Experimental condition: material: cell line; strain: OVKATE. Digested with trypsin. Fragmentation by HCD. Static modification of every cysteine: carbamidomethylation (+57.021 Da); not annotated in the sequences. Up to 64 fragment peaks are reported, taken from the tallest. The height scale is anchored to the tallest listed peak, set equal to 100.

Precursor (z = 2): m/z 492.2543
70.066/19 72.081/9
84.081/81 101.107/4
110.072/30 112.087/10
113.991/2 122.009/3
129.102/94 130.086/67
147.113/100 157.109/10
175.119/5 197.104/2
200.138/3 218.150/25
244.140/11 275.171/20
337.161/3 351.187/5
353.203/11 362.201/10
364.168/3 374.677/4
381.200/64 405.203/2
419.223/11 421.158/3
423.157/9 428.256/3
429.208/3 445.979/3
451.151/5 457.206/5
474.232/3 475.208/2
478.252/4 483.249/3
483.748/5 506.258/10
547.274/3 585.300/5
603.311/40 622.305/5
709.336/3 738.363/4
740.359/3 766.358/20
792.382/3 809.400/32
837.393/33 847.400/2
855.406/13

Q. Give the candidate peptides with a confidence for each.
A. RSHPSGSGAK
How sure: almost certain, 99%

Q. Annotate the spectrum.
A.
- imm P, 70.066
- imm K-NH3, 84.081
- imm K, 101.107
- imm H, 110.072
- imm R-NH3, 112.087
- y1-H2O, 129.102
- y1-NH3, 130.086
- y1, 147.113
- y2-H2O, 200.138
- y2, 218.150
- b2, 244.140
- y3, 275.171
- a3, 353.203
- y4, 362.201
- b3-NH3, 364.168
- b8-H2O++, 374.677
- b3, 381.200
- y9-H2O++, 405.203
- y5, 419.223
- PSGSGA internal, 457.206
- b4, 478.252
- precursor-H2O++, 483.249
- y6, 506.258
- b5-H2O, 547.274
- y7-H2O, 585.300
- y7, 603.311
- b6, 622.305
- b7, 709.336
- a8, 738.363
- y8, 740.359
- b8, 766.358
- a9, 809.400
- b9, 837.393

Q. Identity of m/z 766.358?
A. m/z 766.358 corresponds to b8, i.e. the first 8 residues (RSHPSGSG), charge 1+.

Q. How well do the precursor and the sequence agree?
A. Computed m/z 492.2545, giving -0.4 ppm error.

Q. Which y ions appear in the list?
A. y1, y2, y3, y4, y5, y6, y7 and y8.